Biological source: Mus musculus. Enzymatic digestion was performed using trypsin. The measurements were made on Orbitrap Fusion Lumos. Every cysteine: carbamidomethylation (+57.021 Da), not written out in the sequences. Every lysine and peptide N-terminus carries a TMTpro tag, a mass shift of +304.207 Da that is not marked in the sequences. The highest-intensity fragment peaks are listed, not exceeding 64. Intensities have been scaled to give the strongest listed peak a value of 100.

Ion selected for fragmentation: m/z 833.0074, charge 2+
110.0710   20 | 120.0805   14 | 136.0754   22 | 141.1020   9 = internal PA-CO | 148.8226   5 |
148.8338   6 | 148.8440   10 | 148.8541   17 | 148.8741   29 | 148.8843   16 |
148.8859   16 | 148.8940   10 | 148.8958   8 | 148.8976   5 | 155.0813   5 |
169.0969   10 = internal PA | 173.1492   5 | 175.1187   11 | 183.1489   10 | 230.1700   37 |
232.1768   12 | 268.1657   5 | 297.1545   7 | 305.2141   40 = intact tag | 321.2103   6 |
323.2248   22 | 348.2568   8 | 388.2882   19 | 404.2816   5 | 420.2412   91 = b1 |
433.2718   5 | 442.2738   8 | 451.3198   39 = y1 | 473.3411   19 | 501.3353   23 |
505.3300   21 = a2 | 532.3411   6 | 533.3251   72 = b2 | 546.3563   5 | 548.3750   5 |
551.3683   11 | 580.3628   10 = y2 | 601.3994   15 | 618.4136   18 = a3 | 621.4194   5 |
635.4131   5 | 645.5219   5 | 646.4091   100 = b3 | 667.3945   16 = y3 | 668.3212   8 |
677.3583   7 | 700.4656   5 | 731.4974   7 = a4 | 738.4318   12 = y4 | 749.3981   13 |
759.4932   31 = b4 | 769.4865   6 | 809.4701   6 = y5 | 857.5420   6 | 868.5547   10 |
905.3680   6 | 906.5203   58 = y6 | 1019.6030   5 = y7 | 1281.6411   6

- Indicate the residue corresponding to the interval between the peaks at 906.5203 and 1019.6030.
  The spacing comes out at 113.0827. That corresponds to leucine or isoleucine (L/I), residue mass 113.0841.

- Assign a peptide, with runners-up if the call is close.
  DILIPAASEK [0.99]

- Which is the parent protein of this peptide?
  Glutamate dehydrogenase 1, mitochondrial (Glud1, P26443), residues 377 to 386.

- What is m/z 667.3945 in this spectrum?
  The peak at m/z 667.3945 is assigned to y3, which represents the last 3 residues (SEK), charge 1+.

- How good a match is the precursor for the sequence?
  Theoretical m/z 833.0076; mass error -0.2 ppm.